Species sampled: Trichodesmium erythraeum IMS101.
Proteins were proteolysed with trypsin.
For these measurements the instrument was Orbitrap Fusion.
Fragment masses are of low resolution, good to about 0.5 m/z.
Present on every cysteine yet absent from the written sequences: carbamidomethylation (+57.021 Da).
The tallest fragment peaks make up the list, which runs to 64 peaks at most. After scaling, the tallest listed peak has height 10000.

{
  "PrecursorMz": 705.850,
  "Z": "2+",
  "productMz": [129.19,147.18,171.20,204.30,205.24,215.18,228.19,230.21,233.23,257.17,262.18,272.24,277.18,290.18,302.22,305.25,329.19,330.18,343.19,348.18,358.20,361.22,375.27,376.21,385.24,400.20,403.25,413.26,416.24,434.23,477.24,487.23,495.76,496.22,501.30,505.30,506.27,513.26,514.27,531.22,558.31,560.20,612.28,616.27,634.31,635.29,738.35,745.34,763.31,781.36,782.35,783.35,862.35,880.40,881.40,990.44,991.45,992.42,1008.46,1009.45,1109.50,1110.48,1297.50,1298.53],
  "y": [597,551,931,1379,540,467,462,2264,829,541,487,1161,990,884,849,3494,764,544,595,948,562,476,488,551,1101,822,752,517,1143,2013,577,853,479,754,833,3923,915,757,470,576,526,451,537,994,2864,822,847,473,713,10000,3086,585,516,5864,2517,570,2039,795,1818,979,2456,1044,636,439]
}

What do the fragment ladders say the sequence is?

Precursor neutral mass is 1409.685 Da (m/z 705.850, charge state 2+).

y series, C-terminal end first, starting from the mass of water plus a proton (19.018):
y1 147.18: +128.16 = K/Q
y2 204.30: +57.12 = G
y3 305.25: +100.95 = T
y4 434.23: +128.98 = E
y5 505.30: +71.07 = A
y6 634.31: +129.01 = E
y7 781.36: +147.05 = F
y8 880.40: +99.04 = V
y9 1008.46: +128.06 = K/Q
y10 1109.50: +101.04 = T
y12 1297.50: +188.00 = maybe G + M, or S + T; order not shown
Last y ion to whole peptide (MH+): 113.19 = L/I

b series, read from the N-terminus, beginning at a proton (1.007):
b2 171.20: +170.19 = maybe A + V, or G + L/I; order not shown
b3 302.22: +131.02 = M
b4 403.25: +101.03 = T
b5 531.22: +127.97 = K/Q

From b 171.20, y 1297.50 and the neutral mass: 57.00 = G

Match = LGMTQVFEAETGK, mass (calc.) = 1409.686 Da. Caveat: nothing in these steps tells L from I or K from Q.

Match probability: 99%
Annotation:
129.19,y1-H2O
147.18,y1
171.20,b2
204.30,y2
302.22,b3
305.25,y3
375.27,a4
385.24,b4-H2O
403.25,b4
416.24,y4-H2O
434.23,y4
487.23,y5-H2O
495.76,y9-H2O²⁺
505.30,y5
506.27,y5 13C
513.26,b5-H2O
531.22,b5
612.28,b6-H2O
616.27,y6-H2O
634.31,y6
635.29,y6 13C
763.31,y7-H2O
781.36,y7
782.35,y7 13C
862.35,y8-H2O
880.40,y8
881.40,y8 13C
990.44,y9-H2O
991.45,y9-NH3
992.42,y9-NH3 13C
1008.46,y9
1009.45,y9 13C
1109.50,y10
1110.48,y10 13C
1297.50,y12
1298.53,y12 13C